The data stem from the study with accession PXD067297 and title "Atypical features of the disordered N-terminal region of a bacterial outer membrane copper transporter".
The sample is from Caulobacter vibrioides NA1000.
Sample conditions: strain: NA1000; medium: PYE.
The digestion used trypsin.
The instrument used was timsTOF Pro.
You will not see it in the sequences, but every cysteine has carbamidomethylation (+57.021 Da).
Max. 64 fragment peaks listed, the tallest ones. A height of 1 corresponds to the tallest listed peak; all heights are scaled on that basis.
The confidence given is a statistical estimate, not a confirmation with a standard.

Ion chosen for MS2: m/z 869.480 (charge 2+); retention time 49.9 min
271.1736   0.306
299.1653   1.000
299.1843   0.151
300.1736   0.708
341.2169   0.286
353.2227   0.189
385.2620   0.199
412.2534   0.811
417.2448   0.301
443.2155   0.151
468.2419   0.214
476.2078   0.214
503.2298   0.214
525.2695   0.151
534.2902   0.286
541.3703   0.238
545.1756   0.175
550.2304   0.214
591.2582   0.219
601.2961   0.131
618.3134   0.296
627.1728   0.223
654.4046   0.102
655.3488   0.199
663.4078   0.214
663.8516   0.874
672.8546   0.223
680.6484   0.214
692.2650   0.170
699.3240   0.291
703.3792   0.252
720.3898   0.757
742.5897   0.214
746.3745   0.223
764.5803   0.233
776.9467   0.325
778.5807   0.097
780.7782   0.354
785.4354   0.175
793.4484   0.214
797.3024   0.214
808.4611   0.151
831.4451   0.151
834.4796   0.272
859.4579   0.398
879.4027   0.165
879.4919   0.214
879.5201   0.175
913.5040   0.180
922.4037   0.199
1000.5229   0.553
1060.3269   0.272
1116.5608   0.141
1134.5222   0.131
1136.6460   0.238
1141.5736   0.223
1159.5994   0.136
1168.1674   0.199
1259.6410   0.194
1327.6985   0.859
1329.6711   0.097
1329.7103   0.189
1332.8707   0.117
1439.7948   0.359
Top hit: NAILPIDAAIQSNLRE 0.99
Mods: none; Chemical formula: C75H128N22O25; Theoretical neutral mass: 1736.9421 Da; Explained intensity: 32%; Bond coverage: 9 of 15; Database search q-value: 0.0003; Source protein: RNA polymerase sigma factor RpoD (rpoD, P52324); Position in protein: 566-581; Protein's organism: Caulobacter vibrioides; Observed mass: 1736.945 Da; Cleavage: one end was not made by the enzyme
Annotation: 271.1736: a3; 412.2534: b4; 417.2448: y3; 468.2419: internal PIDAA; 601.2961: y5-NH3; 618.3134: y5; 655.3488: y12-NH3^2; 663.8516: y12^2; 720.3898: y13^2; 746.3745: y6; 776.9467: y14^2; 808.4611: b8; 859.4579: y7; 879.4919: b9; 1116.5608: y10; 1439.7948: y13